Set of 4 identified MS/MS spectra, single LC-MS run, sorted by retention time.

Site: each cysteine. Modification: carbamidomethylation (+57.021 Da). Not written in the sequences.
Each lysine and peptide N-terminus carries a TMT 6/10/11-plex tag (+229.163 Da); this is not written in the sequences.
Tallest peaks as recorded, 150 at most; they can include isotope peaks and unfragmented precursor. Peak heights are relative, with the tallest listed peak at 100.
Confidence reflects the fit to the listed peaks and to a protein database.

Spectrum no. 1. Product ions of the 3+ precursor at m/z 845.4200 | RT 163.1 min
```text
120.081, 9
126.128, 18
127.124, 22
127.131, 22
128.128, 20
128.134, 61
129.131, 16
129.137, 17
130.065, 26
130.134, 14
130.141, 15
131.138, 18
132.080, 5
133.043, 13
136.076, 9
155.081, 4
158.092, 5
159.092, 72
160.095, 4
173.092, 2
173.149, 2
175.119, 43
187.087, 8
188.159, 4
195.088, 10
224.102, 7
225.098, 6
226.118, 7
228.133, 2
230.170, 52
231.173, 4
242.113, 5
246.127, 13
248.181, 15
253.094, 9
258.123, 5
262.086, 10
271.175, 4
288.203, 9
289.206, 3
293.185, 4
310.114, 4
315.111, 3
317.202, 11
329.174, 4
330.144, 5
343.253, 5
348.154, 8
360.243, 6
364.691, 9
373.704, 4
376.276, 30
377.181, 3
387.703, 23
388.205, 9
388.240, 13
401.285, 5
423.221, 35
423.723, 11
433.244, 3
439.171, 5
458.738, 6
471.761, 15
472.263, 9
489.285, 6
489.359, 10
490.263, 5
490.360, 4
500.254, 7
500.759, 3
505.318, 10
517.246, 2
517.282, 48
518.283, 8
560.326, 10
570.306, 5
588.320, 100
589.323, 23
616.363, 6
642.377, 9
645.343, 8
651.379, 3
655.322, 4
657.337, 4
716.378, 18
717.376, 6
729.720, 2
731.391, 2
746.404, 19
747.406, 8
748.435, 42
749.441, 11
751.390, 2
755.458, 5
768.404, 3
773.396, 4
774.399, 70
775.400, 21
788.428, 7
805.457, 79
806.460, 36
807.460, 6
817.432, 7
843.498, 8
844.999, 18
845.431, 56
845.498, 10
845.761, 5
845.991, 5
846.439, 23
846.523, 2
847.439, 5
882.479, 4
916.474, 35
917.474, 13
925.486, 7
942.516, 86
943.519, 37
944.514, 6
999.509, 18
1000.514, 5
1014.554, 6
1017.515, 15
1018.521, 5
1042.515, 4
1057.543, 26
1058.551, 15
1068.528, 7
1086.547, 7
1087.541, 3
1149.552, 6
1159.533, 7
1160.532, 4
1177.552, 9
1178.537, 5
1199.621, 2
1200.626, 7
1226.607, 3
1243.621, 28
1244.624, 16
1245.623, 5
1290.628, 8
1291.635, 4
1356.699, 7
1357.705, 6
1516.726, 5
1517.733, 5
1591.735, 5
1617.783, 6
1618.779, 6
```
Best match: SAEAWAATCIWDHGPSYLLR isolated at M+1
Match probability: 99%
Peak annotations: reporter 126.128 | reporter 127.124 | reporter 127.131 | reporter 128.128 | reporter 128.134 | reporter 129.131 | reporter 129.137 | reporter 130.134 | reporter 130.141 | reporter 131.138 | imm. C(cam) 133.043 | imm. Y 136.076 | int GP 155.081 | y(1)-NH3 158.092 | imm. W 159.092 | imm. W 13C 160.095 | int AT 173.092 | y(1) 175.119 | int HG 195.088 | int GPS-H2O 224.102 | int DH-CO 225.098 | tag ion 230.170 | tag ion 13C 231.173 | int GPS 242.113 | int DH 253.094 | int AW 258.123 | int TC 262.086 | y(2)-NH3 271.175 | y(2) 288.203 | y(2) 13C 289.206 | int DHG 310.114 | b(1) 317.202 | int PSY-H2O 330.144 | int PSY 348.154 | a(2) 360.243 | b(2) 388.240 | y(3) 401.285 | int WDH 439.171 | y(8)²⁺ 471.761 | y(8)²⁺ 13C 472.263 | a(3) 489.285 | b(3) 517.282 | b(3) 13C 518.283 | a(4) 560.326 | b(4)-H2O 570.306 | b(4) 588.320 | b(4) 13C 589.323 | y(5) 651.379 | a(5) 746.404 | a(5) 13C 747.406 | y(6) 748.435 | y(6) 13C 749.441 | b(5) 774.399 | b(5) 13C 775.400 | y(7)-NH3 788.428 | y(7) 805.457 | y(7) 13C 806.460 | y(7) 13C2 807.460 | b(7) 916.474 | b(7) 13C 917.474 | y(8)-NH3 925.486 | y(8) 942.516 | y(8) 13C 943.519 | y(8) 13C2 944.514 | b(8)-H2O 999.509 | b(8)-H2O 13C 1000.514 | b(8) 1017.515 | b(8) 13C 1018.521 | y(9) 1057.543 | y(9) 13C 1058.551 | a(9) 1149.552 | b(9)-H2O 1159.533 | b(9)-H2O 13C 1160.532 | b(9) 1177.552 | y(10) 1243.621 | y(10) 13C 1244.624 | y(10) 13C2 1245.623 | b(10) 1290.628 | b(10) 13C 1291.635 | y(11) 1356.699 | y(11) 13C 1357.705 | y(12) 1516.726 | y(12) 13C 1517.733 | b(12) 1591.735 | y(13) 1617.783 | y(13) 13C 1618.779

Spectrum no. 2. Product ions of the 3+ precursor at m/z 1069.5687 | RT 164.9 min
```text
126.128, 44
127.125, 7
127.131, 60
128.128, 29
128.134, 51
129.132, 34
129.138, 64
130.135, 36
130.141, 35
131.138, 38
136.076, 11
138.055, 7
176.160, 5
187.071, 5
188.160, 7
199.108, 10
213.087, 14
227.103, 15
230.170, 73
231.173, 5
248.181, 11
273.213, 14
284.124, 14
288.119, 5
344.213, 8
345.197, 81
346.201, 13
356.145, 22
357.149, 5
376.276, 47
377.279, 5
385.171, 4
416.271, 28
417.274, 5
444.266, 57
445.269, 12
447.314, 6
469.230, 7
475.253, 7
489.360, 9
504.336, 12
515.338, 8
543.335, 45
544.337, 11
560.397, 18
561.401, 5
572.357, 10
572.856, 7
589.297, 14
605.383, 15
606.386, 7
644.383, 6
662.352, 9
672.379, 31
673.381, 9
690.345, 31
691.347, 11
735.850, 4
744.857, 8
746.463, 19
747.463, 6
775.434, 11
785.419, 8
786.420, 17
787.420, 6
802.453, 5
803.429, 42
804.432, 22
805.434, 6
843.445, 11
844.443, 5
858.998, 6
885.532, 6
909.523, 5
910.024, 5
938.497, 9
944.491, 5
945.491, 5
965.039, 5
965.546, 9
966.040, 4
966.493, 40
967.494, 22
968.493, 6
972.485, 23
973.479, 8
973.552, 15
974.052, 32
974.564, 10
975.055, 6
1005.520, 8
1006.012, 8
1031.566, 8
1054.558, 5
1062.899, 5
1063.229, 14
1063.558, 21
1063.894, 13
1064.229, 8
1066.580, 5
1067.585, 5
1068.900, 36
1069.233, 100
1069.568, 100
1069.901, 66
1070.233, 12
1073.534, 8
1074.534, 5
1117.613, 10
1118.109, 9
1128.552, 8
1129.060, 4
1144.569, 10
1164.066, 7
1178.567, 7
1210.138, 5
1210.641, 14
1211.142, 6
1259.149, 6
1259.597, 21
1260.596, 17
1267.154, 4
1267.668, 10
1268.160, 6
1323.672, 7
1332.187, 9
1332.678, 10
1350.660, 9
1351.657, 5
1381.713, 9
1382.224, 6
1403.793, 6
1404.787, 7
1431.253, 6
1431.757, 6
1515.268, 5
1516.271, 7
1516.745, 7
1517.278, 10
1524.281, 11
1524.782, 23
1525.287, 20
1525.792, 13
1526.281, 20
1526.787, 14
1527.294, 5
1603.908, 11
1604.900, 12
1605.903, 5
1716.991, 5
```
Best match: DVVENGETADQTLSLMEQLRGEALK isolated at M+2
Match probability: 99%
Peak annotations: reporter 126.128 | reporter 127.125 | reporter 127.131 | reporter 128.128 | reporter 128.134 | reporter 129.132 | reporter 129.138 | reporter 130.135 | reporter 130.141 | reporter 131.138 | int GE 187.071 | tag ion 230.170 | tag ion 13C 231.173 | int GET 288.119 | b(1) 345.197 | b(1) 13C 346.201 | y(1) 376.276 | y(1) 13C 377.279 | a(2) 416.271 | a(2) 13C 417.274 | b(2) 444.266 | b(2) 13C 445.269 | y(2) 489.360 | a(3) 515.338 | b(3) 543.335 | b(3) 13C 544.337 | y(3) 560.397 | y(3) 13C 561.401 | y(8)²⁺ 572.357 | y(8)²⁺ 13C 572.856 | a(4) 644.383 | b(4) 672.379 | b(4) 13C 673.381 | y(5) 746.463 | y(5) 13C 747.463 | b(5) 786.420 | b(5) 13C 787.420 | y(12)²⁺ 802.453 | b(6) 843.445 | b(6) 13C 844.443 | y(13)²⁺ 858.998 | y(6)-NH3 885.532 | y(14)²⁺ 909.523 | y(14)²⁺ 13C 910.024 | a(7) 944.491 | a(7) 13C 945.491 | y(15)-NH3²⁺ 965.039 | y(15)-NH3²⁺ 13C 965.546 | y(15)-NH3²⁺ 13C2 966.040 | b(7) 972.485 | y(15)²⁺ 973.552 | y(15)²⁺ 13C 974.052 | parent-H2O³⁺ 1062.899 | parent-NH3³⁺ 1063.229 | parent-NH3³⁺ 13C 1063.558 | parent-NH3³⁺ 13C2 1063.894 | parent-NH3³⁺ 13C3 1064.229 | y(17)²⁺ 1066.580 | parent³⁺ 1068.900 | parent³⁺ 13C 1069.233 | parent³⁺ 13C2 1069.568 | parent³⁺ 13C3 1069.901 | b(8) 1073.534 | b(8) 13C 1074.534 | b(9) 1144.569 | y(20)²⁺ 1210.138 | y(20)²⁺ 13C 1210.641 | y(20)²⁺ 13C2 1211.142 | b(10) 1259.597 | b(10) 13C 1260.596 | y(21)²⁺ 1267.154 | y(10) 1403.793 | y(10) 13C 1404.787 | y(12) 1603.908 | y(12) 13C 1604.900 | y(12) 13C2 1605.903 | y(13) 1716.991

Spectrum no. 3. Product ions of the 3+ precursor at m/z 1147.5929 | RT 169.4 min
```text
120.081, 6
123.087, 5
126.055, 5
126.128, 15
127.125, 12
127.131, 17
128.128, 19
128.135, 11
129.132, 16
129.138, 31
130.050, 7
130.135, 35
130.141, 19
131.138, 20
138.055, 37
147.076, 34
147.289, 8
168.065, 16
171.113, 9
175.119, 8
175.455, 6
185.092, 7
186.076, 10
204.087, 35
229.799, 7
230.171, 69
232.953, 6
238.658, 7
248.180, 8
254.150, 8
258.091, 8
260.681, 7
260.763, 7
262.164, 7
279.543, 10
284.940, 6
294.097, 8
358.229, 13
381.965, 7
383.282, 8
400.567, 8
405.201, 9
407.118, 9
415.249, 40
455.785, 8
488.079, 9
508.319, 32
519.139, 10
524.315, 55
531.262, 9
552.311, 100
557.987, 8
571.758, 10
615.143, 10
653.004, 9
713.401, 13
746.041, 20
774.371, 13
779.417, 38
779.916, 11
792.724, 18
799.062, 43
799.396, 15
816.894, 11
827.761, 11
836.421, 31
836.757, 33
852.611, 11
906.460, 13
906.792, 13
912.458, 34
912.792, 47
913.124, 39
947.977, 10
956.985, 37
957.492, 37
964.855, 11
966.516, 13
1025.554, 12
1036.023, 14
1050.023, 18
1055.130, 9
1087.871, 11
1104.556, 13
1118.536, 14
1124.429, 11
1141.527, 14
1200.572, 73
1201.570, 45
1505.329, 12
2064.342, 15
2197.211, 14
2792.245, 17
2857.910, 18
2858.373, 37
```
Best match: GAGHPCYLDKPEEWHTGLLDFLQGLQ isolated at M+1
Match probability: 90%
Peak annotations: imm. F 120.081 | reporter 126.128 | reporter 127.125 | reporter 127.131 | reporter 128.128 | reporter 128.135 | reporter 129.132 | reporter 129.138 | reporter 130.135 | reporter 130.141 | reporter 131.138 | y(1) 147.076 | tag ion 230.171 | b(2) 358.229 | b(6)²⁺ 405.201 | b(3) 415.249 | a(4) 524.315 | b(4) 552.311 | int KPEE 713.401 | b(10)²⁺ 779.417 | b(10)²⁺ 13C 779.916 | b(13)-H2O²⁺ 947.977 | b(13)²⁺ 956.985 | b(13)²⁺ 13C 957.492 | b(14)²⁺ 1050.023 | b(9) 1200.572 | b(9) 13C 1201.570

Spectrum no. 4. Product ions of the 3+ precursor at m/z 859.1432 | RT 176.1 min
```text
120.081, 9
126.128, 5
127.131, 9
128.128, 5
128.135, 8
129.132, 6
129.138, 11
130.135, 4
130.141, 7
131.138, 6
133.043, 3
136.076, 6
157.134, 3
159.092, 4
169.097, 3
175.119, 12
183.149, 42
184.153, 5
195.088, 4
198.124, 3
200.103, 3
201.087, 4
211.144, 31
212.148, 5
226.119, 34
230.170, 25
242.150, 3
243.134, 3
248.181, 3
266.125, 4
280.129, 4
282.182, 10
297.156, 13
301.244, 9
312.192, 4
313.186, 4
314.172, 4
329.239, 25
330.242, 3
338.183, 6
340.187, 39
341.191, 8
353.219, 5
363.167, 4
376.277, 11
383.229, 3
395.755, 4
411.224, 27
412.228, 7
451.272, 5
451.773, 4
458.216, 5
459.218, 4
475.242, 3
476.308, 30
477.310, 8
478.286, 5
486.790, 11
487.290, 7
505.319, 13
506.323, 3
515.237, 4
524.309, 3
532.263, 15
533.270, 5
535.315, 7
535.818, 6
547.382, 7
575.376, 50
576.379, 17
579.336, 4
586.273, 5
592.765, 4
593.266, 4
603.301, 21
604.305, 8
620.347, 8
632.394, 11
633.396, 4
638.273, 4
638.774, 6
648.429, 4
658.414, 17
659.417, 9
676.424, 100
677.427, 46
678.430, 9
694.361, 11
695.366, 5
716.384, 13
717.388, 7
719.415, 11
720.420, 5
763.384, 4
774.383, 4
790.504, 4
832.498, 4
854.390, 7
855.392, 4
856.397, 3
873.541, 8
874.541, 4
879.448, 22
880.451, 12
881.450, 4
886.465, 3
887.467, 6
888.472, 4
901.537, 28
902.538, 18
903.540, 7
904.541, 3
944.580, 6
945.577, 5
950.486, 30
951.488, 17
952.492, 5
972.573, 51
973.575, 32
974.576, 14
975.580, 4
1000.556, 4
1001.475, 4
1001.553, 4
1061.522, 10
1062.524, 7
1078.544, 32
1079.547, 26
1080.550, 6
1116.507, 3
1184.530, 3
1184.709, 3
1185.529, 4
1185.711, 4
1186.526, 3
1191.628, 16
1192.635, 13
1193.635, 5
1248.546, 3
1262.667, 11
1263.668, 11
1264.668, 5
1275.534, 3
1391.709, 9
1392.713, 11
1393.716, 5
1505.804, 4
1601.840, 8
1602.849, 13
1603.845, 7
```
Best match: VFVTPQAPLEAIQAYLAGHYR isolated at M+2
Match probability: 99%
Peak annotations: imm. F 120.081 | reporter 126.128 | reporter 127.131 | reporter 128.128 | reporter 128.135 | reporter 129.132 | reporter 129.138 | reporter 130.135 | reporter 130.141 | reporter 131.138 | imm. Y 136.076 | int AP 169.097 | y(1) 175.119 | int PL-CO 183.149 | int PL-CO 13C 184.153 | int GH 195.088 | int PQ-CO 198.124 | int QA 200.103 | int EA 201.087 | int PL 211.144 | int PL 13C 212.148 | int PQ 226.119 | tag ion 230.170 | int IQ 242.150 | int LE 243.134 | int AGH 266.125 | int APL 282.182 | int PQA 297.156 | a(1) 301.244 | int AIQ 313.186 | int LEA 314.172 | b(1) 329.239 | b(1) 13C 330.242 | y(2) 338.183 | int PLE 340.187 | int PLE 13C 341.191 | int QAY 363.167 | int APLE 411.224 | int APLE 13C 412.228 | y(3)-NH3 458.216 | y(3) 475.242 | b(2) 476.308 | b(2) 13C 477.310 | y(4)-NH3 515.237 | int PLEAI 524.309 | y(4) 532.263 | y(4) 13C 533.270 | a(3) 547.382 | b(3) 575.376 | b(3) 13C 576.379 | y(5)-NH3 586.273 | y(5) 603.301 | y(5) 13C 604.305 | a(4) 648.429 | b(4)-H2O 658.414 | b(4)-H2O 13C 659.417 | b(4) 676.424 | b(4) 13C 677.427 | b(4) 13C2 678.430 | y(6) 716.384 | y(6) 13C 717.388 | a(6) 873.541 | a(6) 13C 874.541 | y(7) 879.448 | y(7) 13C 880.451 | y(7) 13C2 881.450 | b(6) 901.537 | b(6) 13C 902.538 | b(6) 13C2 903.540 | b(6) 13C3 904.541 | a(7) 944.580 | a(7) 13C 945.577 | y(8) 950.486 | y(8) 13C 951.488 | y(8) 13C2 952.492 | b(7) 972.573 | b(7) 13C 973.575 | b(7) 13C2 974.576 | b(7) 13C3 975.580 | y(9)-NH3 1061.522 | y(9)-NH3 13C 1062.524 | y(9) 1078.544 | y(9) 13C 1079.547 | y(9) 13C2 1080.550 | y(10) 1191.628 | y(10) 13C 1192.635 | y(10) 13C2 1193.635 | y(11) 1262.667 | y(11) 13C 1263.668 | y(11) 13C2 1264.668 | y(12) 1391.709 | y(12) 13C 1392.713 | y(12) 13C2 1393.716 | y(14) 1601.840 | y(14) 13C 1602.849 | y(14) 13C2 1603.845

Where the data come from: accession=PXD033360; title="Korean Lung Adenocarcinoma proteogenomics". Sample origin: Homo sapiens. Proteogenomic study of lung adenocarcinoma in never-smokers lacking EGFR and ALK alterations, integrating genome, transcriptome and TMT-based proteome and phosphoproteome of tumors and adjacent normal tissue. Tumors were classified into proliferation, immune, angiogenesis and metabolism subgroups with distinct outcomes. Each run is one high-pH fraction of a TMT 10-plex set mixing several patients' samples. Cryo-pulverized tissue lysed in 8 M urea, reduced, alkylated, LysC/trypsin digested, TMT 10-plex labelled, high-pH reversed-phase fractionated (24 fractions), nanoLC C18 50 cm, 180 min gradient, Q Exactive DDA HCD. Sample conditions: material: lung tissue; clinical group: never-smoker lung adenocarcinoma without EGFR or ALK alteration; extract: tryptic peptides, high-pH reversed-phase fraction, global proteome; fraction: 5. The protease here was trypsin. MS instrument: Q Exactive | fragmentation: HCD.